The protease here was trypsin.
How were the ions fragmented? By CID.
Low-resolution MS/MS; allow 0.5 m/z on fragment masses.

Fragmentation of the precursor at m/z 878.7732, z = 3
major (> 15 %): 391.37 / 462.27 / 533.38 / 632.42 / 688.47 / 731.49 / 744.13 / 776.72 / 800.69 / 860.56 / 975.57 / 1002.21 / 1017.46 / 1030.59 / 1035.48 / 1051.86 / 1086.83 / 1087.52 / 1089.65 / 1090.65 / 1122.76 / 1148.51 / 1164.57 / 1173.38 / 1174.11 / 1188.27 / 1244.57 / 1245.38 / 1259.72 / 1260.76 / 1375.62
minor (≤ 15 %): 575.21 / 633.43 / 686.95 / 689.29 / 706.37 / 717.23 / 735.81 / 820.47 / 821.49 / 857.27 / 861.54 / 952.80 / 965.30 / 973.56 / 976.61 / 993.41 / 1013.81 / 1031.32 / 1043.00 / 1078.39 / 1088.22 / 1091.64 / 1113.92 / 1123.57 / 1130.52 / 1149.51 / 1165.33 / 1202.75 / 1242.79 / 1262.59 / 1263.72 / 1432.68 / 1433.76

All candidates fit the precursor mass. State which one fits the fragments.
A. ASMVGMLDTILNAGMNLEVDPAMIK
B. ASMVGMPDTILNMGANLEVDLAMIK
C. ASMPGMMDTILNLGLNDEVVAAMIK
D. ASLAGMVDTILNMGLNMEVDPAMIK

Pick C, ASMPGMMDTILNLGLNDEVVAAMIK. For the b and y ions, the match counts are 5 for A, 6 for B, 25 for C and 3 for D.

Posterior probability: 0.99
Ion assignments: y3 (391.37); y4 (462.27); y5 (533.38); b6 (575.21); y6 (632.42); y6 isotope (633.43); y13²⁺ (686.95); b13²⁺ (688.47); b7 (706.37); b14²⁺ (717.23); y7 (731.49); y14²⁺ (744.13); y15²⁺ (800.69); b16-H2O²⁺ or b8 (821.49); y16²⁺ (857.27); y8 (860.56); y8 isotope (861.54); b18²⁺ (952.80); y18²⁺ (965.30); y9 (975.57); y9 isotope (976.61); b19²⁺ (1002.21); b10-H2O (1017.46); y19²⁺ (1030.59); b10 (1035.48); b20²⁺ (1051.86); b21²⁺ (1086.83); y10 (1089.65); y10 isotope (1090.65); b22²⁺ (1122.76); b11-H2O (1130.52); b11 (1148.51); b11 isotope (1149.51); y22²⁺ (1173.38); b23²⁺ (1188.27); y11 (1202.75); b12-H2O or b24²⁺ (1244.57); y12 (1259.72); y12 isotope (1260.76); b12 (1262.59); b12 isotope (1263.72); b13 (1375.62); b14 (1432.68); b14 isotope (1433.76)